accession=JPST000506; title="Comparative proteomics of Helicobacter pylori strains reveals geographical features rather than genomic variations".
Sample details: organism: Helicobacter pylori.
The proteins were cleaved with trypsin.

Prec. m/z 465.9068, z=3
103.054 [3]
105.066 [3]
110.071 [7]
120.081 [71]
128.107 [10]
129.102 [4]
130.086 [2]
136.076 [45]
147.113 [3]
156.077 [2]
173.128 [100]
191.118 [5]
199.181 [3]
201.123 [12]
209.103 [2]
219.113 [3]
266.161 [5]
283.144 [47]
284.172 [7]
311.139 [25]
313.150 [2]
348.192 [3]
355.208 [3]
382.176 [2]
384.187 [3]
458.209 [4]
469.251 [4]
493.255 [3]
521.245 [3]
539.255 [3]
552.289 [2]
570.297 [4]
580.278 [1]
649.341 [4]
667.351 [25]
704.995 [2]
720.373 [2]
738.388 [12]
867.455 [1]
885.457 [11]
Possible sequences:
* SIFYFAPTNAHK 99%
Chemical formula: C67H94N16O17 | Monoisotopic mass: 1394.6983 Da | Error: +0.2 ppm | Cleavages seen: 10 of 11 | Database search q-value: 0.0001 | Neutral mass: 1394.699 Da | Order not fixed by the main ion series: S1-I2
Assignments: 110.07 [immonium H], 120.08 [immonium F], 129.10 [y1-18], 130.09 [y1-17], 136.08 [immonium Y], 147.11 [y1], 173.13 [a2], 191.12 [int FA-28], 201.12 [b2], 209.10 [int AH], 219.11 [int FA], 266.16 [y2-18], 283.14 [int FY-28], 284.17 [y2], 311.14 [int FY], 313.15 [int PTN], 348.19 [b3], 355.21 [y3], 382.18 [int YFA], 384.19 [int APTN], 458.21 [int FYF], 469.25 [y4], 521.25 [int PTNAH], 552.29 [y5-18], 570.30 [y5], 649.34 [y6-18], 667.35 [y6], 720.37 [y7-18], 738.39 [y7], 885.46 [y8]